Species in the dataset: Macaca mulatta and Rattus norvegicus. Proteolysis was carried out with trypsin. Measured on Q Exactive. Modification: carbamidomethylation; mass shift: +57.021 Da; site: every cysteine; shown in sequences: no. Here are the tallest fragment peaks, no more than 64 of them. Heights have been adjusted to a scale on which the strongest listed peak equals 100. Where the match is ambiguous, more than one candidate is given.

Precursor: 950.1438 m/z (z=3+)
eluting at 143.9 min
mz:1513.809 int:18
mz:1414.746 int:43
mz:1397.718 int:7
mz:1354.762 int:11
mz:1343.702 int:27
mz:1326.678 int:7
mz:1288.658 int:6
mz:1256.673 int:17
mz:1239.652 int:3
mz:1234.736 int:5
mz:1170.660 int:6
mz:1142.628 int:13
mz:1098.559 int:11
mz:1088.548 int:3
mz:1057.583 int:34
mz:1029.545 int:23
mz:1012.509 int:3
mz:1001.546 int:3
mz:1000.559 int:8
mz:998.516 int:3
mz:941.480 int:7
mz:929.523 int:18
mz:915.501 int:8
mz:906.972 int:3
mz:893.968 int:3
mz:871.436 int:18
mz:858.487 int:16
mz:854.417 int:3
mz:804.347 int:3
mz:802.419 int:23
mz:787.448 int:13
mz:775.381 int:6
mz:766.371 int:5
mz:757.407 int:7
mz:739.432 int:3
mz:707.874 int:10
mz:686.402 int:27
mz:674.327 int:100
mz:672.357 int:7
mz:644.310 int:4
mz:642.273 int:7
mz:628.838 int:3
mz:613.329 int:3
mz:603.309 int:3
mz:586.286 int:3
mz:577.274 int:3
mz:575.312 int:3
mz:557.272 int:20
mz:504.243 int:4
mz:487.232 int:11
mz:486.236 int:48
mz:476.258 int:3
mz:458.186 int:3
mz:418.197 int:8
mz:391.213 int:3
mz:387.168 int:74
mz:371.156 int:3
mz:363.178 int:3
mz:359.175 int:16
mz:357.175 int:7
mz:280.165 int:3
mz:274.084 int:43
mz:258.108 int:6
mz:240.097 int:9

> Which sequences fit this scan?
QEVFVYSPSPSGESPSLGAAATPIIMGR (very high)

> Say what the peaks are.
240.097 -> b2-H2O; 258.108 -> b2; 357.175 -> b3; 363.178 -> y3; 371.156 -> internal PSGE; 458.186 -> internal PSGES; 476.258 -> y4; 486.236 -> b4-H2O; 504.243 -> b4; 586.286 -> b5-NH3; 603.309 -> b5; 686.402 -> y6; 766.371 -> b6; 787.448 -> y7; 858.487 -> y8; 929.523 -> y9; 941.480 -> y20-NH3++; 998.516 -> y21++; 1000.559 -> y10; 1057.583 -> y11; 1170.660 -> y12; 1354.762 -> y14